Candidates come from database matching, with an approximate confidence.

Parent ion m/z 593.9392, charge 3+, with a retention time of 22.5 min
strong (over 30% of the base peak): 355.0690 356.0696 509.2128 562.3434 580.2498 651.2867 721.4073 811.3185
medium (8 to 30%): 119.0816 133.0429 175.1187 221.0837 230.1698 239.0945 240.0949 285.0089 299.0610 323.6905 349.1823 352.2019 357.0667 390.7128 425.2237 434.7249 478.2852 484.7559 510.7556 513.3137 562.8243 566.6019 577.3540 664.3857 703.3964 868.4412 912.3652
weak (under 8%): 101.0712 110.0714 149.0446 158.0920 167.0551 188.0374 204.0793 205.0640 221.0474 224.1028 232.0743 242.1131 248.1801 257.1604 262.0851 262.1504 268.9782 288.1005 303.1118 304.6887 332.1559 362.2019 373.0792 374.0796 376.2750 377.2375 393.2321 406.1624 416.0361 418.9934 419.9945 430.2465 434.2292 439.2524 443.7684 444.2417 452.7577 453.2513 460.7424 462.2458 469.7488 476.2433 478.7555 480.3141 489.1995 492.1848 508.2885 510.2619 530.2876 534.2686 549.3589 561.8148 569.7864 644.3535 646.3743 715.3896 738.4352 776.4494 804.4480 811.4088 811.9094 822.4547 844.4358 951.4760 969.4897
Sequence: [TMT6plex]-FTVSGM[Oxidation]TC[Carbamidomethyl]AAC[Carbamidomethyl]SSR
Match confidence: 0.99
Competing matches: none
Molecular formula: C68[13C]4H119N20[15N]O25S3; Intensity explained: 43%; Cleavages seen: 13 of 13; Precursor neutral mass: 1778.796 Da
Fragment assignments:
133.0429  imm. C(cam)
158.0920  y1-NH3
175.1187  y1
230.1698  tag ion
262.1504  y2
303.1118  internal-C[Carbamidomethyl]AA
332.1559  y3-NH3
349.1823  y3
377.2375  b1
406.1624  y7^2
478.2852  b2
492.1848  y4-NH3
509.2128  y4
549.3589  a3
577.3540  b3
580.2498  y5
646.3743  b4-H2O
651.2867  y6
664.3857  b4
703.3964  b5-H2O
721.4073  b5
804.4480  b6-CH4SO
811.3185  y7
868.4412  b6
912.3652  y8
951.4760  b7-H2O
969.4897  b7

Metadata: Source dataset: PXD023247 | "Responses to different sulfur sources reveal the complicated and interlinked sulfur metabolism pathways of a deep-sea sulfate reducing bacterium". Sampled organism(s): Oceanidesulfovibrio marinus. Recorded for this sample: run type: fraction series; strain: CS1; material: cells. Digest: trypsin. Fragmentation was carried out by HCD, with Q Exactive Plus as the instrument.